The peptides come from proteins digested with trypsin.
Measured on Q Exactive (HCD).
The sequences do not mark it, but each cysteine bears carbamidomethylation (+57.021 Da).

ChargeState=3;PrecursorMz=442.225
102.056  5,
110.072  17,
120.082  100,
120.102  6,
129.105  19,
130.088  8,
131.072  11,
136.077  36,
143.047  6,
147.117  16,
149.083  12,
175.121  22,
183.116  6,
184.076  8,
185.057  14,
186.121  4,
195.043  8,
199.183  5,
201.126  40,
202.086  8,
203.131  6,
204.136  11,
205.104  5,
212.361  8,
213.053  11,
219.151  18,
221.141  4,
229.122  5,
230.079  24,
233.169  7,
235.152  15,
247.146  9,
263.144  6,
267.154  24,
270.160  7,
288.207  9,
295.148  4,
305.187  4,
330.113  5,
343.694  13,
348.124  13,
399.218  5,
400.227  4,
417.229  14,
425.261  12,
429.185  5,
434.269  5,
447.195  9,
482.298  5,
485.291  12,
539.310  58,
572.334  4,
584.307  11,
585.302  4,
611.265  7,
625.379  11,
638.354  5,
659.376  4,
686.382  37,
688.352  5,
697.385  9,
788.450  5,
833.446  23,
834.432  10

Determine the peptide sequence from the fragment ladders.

With a charge of 3+, the precursor at m/z 442.225 amounts to 1323.653 Da as a neutral molecule.

Reading from the C-terminal end, the y series starts at water plus a proton (19.018):
y1 175.121: +156.103 = R
y2 288.207: +113.086 = L/I
y3 425.261: +137.054 = H
y? 539.310: +114.049 = a mass that would fit N, or G + G
y? 686.382: +147.072 = F
y? 833.446: +147.064 = F
Delta (MH+ - last y): 491.21 = an unresolved gap

The steps fix [gap 491.21]FF[gap 114.049]HLR, where a mass stands for residues that they leave open. I and L are not distinguished.

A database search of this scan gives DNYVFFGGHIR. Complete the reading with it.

491.21: DNYV, 491.202 by calculation
114.049: GG, 114.043 by calculation
Whole peptide: calculated 1323.636 Da, measured 1323.653.

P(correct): 99%
Peaks accounted for: {"imm(H)": 110.072, "imm(F)": 120.082, "imm(Y)": 136.077, "y1": 175.121, "a2": 202.086, "b2-NH3": 213.053, "internal-VF-CO": 219.151, "b2": 230.079, "internal-VF": 247.146, "internal-YV": 263.144, "internal-FF-CO": 267.154, "y5 2+": 270.160, "y2": 288.207, "internal-FF": 295.148, "y6 2+": 343.694, "y7 2+": 417.229, "y3": 425.261, "y5": 539.310, "y6": 686.382, "y7": 833.446}